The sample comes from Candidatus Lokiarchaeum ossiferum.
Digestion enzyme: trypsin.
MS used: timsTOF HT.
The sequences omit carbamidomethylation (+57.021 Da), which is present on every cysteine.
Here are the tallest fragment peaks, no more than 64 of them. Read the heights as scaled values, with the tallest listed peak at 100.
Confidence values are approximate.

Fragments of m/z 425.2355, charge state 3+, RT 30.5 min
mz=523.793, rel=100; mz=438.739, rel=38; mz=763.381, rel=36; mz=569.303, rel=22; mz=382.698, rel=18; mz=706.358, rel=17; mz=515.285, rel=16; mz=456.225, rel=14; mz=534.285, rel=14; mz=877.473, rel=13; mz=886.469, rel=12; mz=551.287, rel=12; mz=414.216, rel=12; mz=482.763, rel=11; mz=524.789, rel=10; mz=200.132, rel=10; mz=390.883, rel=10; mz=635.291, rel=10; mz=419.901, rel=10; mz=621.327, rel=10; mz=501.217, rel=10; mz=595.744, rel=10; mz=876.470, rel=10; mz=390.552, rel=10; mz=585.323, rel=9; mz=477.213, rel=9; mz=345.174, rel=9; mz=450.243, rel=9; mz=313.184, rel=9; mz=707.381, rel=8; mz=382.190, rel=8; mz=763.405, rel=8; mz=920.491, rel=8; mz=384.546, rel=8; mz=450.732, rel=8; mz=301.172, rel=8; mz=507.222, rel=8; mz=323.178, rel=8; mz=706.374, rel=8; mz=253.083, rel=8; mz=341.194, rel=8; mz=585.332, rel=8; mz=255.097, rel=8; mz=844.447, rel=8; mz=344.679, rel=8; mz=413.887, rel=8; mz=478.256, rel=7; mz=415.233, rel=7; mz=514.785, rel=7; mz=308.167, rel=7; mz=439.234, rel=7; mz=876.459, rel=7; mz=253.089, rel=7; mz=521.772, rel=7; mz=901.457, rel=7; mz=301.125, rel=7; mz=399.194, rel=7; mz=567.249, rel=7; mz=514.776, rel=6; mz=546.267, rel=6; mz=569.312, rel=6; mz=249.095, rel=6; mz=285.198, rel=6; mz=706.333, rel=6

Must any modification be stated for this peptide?
No, none.

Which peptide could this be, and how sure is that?
NIGLIGHIDHGK
Conf.: 99%
Alternatives: none

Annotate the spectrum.
341.194: y3, 344.679: y6-H2O^2, 345.174: y6-NH3^2, 382.190: y7^2, 438.739: y8^2, 456.225: y4, 514.785: y10-H2O^2, 515.285: y10-NH3^2, 523.793: y10^2, 551.287: y5-H2O, 569.303: y5, 706.358: y6, 763.381: y7, 876.470: y8